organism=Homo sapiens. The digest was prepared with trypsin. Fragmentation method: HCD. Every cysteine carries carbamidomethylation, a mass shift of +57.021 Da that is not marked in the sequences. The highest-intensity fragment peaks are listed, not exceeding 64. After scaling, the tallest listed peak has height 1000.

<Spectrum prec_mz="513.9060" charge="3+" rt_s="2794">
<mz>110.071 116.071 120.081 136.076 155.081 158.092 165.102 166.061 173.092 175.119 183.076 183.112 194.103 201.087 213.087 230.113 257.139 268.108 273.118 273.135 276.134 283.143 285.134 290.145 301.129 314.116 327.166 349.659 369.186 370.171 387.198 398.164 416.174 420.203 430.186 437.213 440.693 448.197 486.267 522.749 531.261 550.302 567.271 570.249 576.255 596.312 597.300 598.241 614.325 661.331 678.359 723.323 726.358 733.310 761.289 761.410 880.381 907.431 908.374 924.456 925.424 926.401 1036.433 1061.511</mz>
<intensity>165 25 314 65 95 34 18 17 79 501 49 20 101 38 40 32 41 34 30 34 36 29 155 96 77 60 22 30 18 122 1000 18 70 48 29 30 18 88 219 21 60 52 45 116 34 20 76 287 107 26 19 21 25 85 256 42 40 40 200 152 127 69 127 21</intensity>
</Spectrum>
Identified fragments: 175.12 y1 +R, 290.15 y2 +D, 387.20 y3 +P, 194.10 y3++, 486.27 y4 +V, 614.33 y5 +Q, 924.46 y7 +YF, 1061.51 y8 +H, 531.26 y8++, 201.09 b2 +Q[Deamidated]A, 158.09 y1-NH3, 273.12 y2-NH3, 369.19 y3-H2O, 370.17 y3-NH3, 596.31 y5-H2O, 597.30 y5-NH3, 907.43 y7-NH3, 522.75 y8-NH3++, 183.08 b2-H2O, 314.12 b3-H2O, 598.24 b5-H2O, 908.37 b7-H2O, 1036.43 b8-H2O, 173.09 a2, 213.09 int. PD, 257.14 int. FH-CO, 273.14 int. HY-CO, 276.13 int. FQ, 285.13 int. FH, 301.13 int. HY, 416.17 int. MFH, 448.20 int. FHY, 576.26 int. HYFQ, 110.07 imm H, 120.08 imm F, 136.08 imm Y
Possible sequences:
- Q[Deamidated]AMFHYFQVPDR (prob. 0.99)
PTMs: deamidation on Q1; Formula: C71H98N18O19S; Calculated monoisotopic mass: 1538.6976 Da; Precursor mass error: -0.9 ppm; From protein: N-acetyl-D-glucosamine kinase (NAGK, Q9UJ70); Location: 186-197; Protein's organism: Homo sapiens; Order not fixed by the main ion series: Q1-A2, M3-F4, Y6-F7